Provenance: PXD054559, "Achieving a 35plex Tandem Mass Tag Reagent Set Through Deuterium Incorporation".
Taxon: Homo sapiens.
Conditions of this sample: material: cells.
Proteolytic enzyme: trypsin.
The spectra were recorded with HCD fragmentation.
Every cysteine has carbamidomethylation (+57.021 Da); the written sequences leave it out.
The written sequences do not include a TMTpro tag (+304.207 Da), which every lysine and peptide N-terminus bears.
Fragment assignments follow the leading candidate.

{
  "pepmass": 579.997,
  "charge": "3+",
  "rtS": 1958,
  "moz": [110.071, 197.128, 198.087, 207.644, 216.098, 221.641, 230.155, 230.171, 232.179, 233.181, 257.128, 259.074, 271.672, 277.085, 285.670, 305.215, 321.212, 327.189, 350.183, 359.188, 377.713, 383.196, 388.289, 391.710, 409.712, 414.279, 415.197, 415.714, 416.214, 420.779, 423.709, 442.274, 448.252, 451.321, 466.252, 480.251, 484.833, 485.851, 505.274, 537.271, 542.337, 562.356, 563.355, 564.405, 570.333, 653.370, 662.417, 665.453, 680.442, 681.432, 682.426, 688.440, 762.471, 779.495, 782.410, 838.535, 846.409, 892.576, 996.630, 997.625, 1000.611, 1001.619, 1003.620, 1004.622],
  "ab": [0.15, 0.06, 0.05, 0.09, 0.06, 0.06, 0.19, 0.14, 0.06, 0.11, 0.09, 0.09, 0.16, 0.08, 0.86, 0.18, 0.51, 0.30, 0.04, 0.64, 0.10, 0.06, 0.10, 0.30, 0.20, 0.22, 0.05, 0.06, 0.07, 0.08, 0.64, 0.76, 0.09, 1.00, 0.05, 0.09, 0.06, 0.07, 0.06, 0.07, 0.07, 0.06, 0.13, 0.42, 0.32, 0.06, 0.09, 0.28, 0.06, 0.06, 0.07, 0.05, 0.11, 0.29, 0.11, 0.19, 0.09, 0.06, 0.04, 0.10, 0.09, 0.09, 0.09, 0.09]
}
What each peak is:
y1 451.32
y2 564.41
y3 665.45
y4 779.50
y5 892.58
b1 442.27
b1^2 221.64
b2 570.33
b2^2 285.67
b3^2 359.19
b4 846.41
b4^2 423.71
b5^2 480.25
b6^2 537.27
y4-17 762.47
y6-18 1003.62
b3-64 653.37
b3-18^2 350.18
b4-64 782.41
b4-17^2 415.20
a1 414.28
a2 542.34
internal-NT-18 198.09
internal-NT 216.10
internal-M(ox)E-18 259.07
internal-M(ox)E 277.09
imm(H) 110.07
cleaved tag 305.22
y6-18 M+1 1004.62
Candidate sequences:
- HQM(ox)ELNTLK, 0.99
PTMs: oxidation on M3 | Molecular formula: C63[13C]14H130N16[15N]4O22S | Calculated monoisotopic mass: 1736.9740 Da | Matched intensity: 64% | Bonds covered: 8 of 8 | Protein match: Centrosomal protein of 131 kDa (CEP131, Q9UPN4) | Protein positions: 851-859 | Protein's organism: Homo sapiens | Stretches of unproven order: none